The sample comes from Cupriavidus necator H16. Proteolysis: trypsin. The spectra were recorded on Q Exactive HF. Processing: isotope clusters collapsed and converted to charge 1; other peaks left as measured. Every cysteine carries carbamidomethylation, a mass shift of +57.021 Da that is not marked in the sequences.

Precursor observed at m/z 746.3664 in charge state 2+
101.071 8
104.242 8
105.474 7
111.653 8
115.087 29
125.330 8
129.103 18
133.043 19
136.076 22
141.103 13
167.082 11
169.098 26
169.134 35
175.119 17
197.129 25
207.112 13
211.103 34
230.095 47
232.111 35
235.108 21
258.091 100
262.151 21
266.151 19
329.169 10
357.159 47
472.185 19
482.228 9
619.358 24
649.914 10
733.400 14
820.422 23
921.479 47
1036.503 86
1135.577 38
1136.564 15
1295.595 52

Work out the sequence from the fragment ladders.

Neutral precursor mass: 1490.718 Da, from m/z 746.3664 at charge 2+.

y ladder (C-terminus first), start = water + proton (19.018):
y1 175.119: +156.101 = R
y2 262.151: +87.032 = S
y? 619.358: +357.207 = an unassigned stretch
y? 733.400: +114.042 = N
y? 820.422: +87.022 = S
y? 921.479: +101.057 = T
y? 1036.503: +115.024 = D
y? 1135.577: +99.074 = V
y? 1295.595: +160.018 = C(+57.02)
End of the y ladder to MH+: 196.13 = tentatively P + V, order unknown

b series, N-terminal end first, starting from the mass of a proton (1.007):
b2 197.129: +196.122 = tentatively P + V, order unknown
b3 357.159: +160.030 = C(+57.02)

That gives (196.122 Da)CVDTSN(357.207 Da)SR; these steps do not settle the rest.

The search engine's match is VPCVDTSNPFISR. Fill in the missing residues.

196.122: VP, 196.121 by calculation
357.207: PFI, 357.205 by calculation
The peptide's calculated mass is 1490.719 Da.

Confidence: confident
Fragment matches: 258.091 int PC; 1036.503 y9; 1295.595 y11; 921.479 y8; 230.095 int PC-CO; 357.159 b3; 1135.577 y10; 169.134 a2; 197.129 b2; 619.358 y5; 820.422 y7; 262.151 y2; 472.185 int PCVD; 133.043 immonium C(cam); 175.119 y1; 733.400 y6; 329.169 a3